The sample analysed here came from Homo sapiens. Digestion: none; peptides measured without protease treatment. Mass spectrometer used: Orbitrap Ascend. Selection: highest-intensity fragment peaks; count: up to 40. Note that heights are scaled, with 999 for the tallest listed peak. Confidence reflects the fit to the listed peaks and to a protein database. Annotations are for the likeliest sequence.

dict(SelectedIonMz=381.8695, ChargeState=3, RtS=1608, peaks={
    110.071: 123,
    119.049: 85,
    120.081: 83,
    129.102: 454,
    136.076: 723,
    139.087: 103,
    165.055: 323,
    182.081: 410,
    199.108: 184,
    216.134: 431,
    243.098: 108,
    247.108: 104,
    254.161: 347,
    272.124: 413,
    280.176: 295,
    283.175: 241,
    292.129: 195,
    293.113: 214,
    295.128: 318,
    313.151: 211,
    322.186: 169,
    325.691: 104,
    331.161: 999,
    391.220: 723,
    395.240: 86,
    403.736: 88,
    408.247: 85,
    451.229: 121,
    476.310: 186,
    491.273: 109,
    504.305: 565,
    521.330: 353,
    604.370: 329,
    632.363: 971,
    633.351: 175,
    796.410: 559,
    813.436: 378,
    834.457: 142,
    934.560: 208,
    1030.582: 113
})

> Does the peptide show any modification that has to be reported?
No, nothing to report.

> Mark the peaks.
331.161	b3
632.363	int PRHLQ
391.220	int PRH
136.076	Y immonium
504.305	int PRHL
796.410	y6-NH3
216.134	b2
182.081	y1
813.436	y6
293.113	y2-NH3
313.151	b3-H2O
292.129	y2-H2O
199.108	b2-NH3
834.457	b7
110.071	H immonium

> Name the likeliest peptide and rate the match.
SKDPRHLQY
Match probability: 98%

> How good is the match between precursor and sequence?
Computed m/z 381.8684, giving +3.0 ppm error.

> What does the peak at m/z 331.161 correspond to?
The annotation at m/z 331.161 is b3, which stands for the first 3 residues (SKD), charge 1+.

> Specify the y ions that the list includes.
y1 and y6.

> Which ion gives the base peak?
The signal at m/z 331.161 corresponds to b3, namely the first 3 residues (SKD), charge 1+.